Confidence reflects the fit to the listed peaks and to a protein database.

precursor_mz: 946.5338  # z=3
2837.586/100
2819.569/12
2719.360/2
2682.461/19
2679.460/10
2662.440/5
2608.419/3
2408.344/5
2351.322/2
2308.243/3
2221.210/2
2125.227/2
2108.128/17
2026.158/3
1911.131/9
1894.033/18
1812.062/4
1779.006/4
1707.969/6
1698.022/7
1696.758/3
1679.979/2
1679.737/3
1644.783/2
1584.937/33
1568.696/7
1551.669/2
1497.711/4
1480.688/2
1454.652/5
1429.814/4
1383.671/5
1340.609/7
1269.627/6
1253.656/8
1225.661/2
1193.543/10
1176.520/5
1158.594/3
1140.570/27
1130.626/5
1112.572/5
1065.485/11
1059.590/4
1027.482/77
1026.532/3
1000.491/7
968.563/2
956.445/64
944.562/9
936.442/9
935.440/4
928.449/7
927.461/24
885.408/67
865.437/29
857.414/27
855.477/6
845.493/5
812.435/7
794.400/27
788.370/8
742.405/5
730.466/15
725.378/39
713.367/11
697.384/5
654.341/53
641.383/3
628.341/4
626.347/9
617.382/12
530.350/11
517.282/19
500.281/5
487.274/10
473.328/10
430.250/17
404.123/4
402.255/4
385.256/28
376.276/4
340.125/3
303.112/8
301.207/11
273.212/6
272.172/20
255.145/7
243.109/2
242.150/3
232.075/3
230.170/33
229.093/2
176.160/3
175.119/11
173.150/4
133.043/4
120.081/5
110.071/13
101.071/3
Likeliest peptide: [+229.1629]-AEGPEVDVNLPK[+229.1629]ADVDISGPK[+229.1629] [0.99]
Mods: a TMT 6/10/11-plex tag on the N-terminus, a TMT 6/10/11-plex tag on K12 and a TMT 6/10/11-plex tag on K21; Elemental formula: C117[13C]12H212N27[15N]3O40; Theoretical neutral mass: 2836.5791 Da; Precursor mass error: +0.2 ppm; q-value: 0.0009; Protein match: Neuroblast differentiation-associated protein AHNAK (AHNAK, Q09666); Precursor neutral mass: 2836.580 Da; Residues the ladder does not order: P4-E5, P11-K12
Identified fragments:
376.28  y1
473.33  y2
530.35  y3
617.38  y4
730.47  y5
845.49  y6
944.56  y7
1059.59  y8
1130.63  y9
1584.94  y11
1698.02  y12
1812.06  y13
1911.13  y14
2026.16  y15
2125.23  y16
2351.32  y18
2408.34  y19
301.21  b1
430.25  b2
487.27  b3
713.37  b5
812.44  b6
927.46  b7
1026.53  b8
1140.57  b9
1253.66  b10
1707.97  b12
1779.01  b13
1894.03  b14
2108.13  b16
2221.21  b17
2308.24  b18
273.21  a1
402.26  a2
1112.57  a9
1225.66  a10
1679.98  a12
2837.59  precursor
641.38  PK[+229.1629]AD internal
855.48  PK[+229.1629]ADVD internal
230.17  tag ion

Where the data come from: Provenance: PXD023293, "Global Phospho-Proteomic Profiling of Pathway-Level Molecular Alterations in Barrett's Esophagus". Species of origin: Homo sapiens. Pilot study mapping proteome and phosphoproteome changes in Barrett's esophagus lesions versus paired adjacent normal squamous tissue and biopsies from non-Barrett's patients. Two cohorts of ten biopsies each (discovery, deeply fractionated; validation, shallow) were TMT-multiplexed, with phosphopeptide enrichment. Experimental condition: material: esophageal biopsy; multiplexed: Barrett's esophagus, paired adjacent normal and non-Barrett's control biopsies. Enzyme: trypsin. Recorded on Q Exactive HF-X. Fragment peaks have been charge-reduced to 1+ wherever their charge could be determined.